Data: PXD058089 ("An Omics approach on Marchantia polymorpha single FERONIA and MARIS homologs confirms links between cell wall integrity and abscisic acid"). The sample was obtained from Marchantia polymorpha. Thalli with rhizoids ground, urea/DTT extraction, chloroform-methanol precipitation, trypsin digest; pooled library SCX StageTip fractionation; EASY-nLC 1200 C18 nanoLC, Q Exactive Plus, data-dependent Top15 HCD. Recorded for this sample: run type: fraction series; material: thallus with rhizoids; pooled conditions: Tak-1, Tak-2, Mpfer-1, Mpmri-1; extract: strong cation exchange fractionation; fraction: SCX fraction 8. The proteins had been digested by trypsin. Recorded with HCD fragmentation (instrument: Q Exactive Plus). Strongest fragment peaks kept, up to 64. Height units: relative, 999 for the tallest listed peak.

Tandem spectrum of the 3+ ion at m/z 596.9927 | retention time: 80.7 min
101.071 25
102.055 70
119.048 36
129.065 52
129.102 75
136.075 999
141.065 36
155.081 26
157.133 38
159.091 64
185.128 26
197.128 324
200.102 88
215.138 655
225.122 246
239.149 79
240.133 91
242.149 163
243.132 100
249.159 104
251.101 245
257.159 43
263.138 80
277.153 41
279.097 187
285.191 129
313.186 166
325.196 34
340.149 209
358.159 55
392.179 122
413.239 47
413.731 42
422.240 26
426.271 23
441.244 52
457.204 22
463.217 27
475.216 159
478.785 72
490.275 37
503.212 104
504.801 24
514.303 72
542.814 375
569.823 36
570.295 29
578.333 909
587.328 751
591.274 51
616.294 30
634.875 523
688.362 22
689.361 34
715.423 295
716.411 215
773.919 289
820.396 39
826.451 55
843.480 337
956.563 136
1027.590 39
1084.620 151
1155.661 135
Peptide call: ELDYLAGAIQKPARPF
P(correct): 99%
Formula: C83H129N21O23 | Calculated monoisotopic mass: 1787.9570 Da | Precursor error: -0.4 ppm | Share of listed intensity explained: 86% | Source protein: Phosphoglycerate kinase (AXG93_1543s1030, A0A176VXE6) | Position in protein: 276-291 | Observed mass: 1787.956 Da | Cleavage: one end was not made by the enzyme
Interpreted peaks:
Imm-Y	136.08
y11 2+	578.33
y5	587.33
a2	215.14
y12 2+	634.88
y10 2+	542.81
y7	843.48
y6	715.42
y14 2+	773.92
b2-H2O	225.12
internal DY-CO	251.10
y13 2+	716.41
b3-H2O	340.15
internal DY	279.10
internal AIQ	313.19
internal IQ	242.15
y10	1084.62
y8	956.56
y11	1155.66
internal LDY	392.18
internal YL-CO	249.16
b4-H2O	503.21
b2	243.13
internal AGA	200.10
y2	263.14
y9 2+	514.30
y8 2+	478.79
a1	102.06
y7-NH3	826.45
b3	358.16
internal AG	129.07
internal QK	257.16
y7-NH3 2+	413.73
internal YL	277.15
internal LA-CO	157.13
y4	490.28
y11-NH3 2+	569.82
internal PAR	325.20
b5-H2O	616.29
internal DYLA	463.22
internal LA	185.13
y7 2+	422.24
Imm-Q	101.07